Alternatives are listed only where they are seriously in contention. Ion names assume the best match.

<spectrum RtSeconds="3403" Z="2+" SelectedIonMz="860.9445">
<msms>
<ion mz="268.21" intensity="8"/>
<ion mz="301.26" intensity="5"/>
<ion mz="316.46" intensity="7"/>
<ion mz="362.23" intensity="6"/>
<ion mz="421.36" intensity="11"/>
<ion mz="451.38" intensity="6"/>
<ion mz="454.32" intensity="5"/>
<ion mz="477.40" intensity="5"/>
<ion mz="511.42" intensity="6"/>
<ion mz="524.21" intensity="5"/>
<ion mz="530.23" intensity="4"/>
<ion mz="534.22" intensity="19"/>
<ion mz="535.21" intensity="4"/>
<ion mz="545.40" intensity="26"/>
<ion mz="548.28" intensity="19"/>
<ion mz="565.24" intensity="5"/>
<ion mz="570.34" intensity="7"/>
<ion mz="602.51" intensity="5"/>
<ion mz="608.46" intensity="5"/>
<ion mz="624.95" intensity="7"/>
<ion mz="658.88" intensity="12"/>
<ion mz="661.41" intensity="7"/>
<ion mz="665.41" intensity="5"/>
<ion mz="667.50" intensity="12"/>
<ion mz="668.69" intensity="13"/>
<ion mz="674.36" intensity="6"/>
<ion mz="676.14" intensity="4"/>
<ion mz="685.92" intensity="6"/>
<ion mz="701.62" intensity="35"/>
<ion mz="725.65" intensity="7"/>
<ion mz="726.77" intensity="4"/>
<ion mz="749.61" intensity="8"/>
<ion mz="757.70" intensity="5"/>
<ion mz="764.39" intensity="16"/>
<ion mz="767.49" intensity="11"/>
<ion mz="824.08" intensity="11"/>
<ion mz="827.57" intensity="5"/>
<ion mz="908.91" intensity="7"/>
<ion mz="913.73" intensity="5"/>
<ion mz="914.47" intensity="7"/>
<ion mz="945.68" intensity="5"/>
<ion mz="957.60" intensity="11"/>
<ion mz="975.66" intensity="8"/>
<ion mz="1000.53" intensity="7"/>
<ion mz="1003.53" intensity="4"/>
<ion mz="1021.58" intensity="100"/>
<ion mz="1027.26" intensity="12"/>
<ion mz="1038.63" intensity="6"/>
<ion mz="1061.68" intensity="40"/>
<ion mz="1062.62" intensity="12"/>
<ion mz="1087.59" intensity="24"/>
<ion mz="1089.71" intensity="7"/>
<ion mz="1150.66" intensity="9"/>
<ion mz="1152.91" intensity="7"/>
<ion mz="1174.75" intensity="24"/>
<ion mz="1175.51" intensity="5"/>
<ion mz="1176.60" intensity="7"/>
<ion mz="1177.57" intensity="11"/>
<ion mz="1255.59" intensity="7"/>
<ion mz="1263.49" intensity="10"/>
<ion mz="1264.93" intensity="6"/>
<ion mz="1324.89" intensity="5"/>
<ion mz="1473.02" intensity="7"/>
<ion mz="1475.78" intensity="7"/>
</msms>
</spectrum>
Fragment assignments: y7 at 764.39 | y10 +PSL at 1061.68 | y11 +D at 1176.60 | b6 at 545.40 | b10 at 957.60 | b13 +GLQ at 1255.59 | y13-H2O++ at 658.88 | y10 isotope at 1062.62
Top hit: TATLASDPSLGLQAYGR (confidence 90%)
PTMs: none; Chemical formula: C74H121N21O26; Error: -2.7 ppm; Share of listed intensity explained: 19%; Backbone bonds with an ion: 4 of 16; Residues whose order the peaks leave open: T1-S6, P8-L10, G11-Q13, A14-R17

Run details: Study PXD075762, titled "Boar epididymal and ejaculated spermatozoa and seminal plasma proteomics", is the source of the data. The sample material stems from Sus scrofa domesticus. Proteolytic enzyme: trypsin. Instrument = LTQ Orbitrap Velos; fragmentation = CID. Fragment m/z values are accurate only to about 0.5.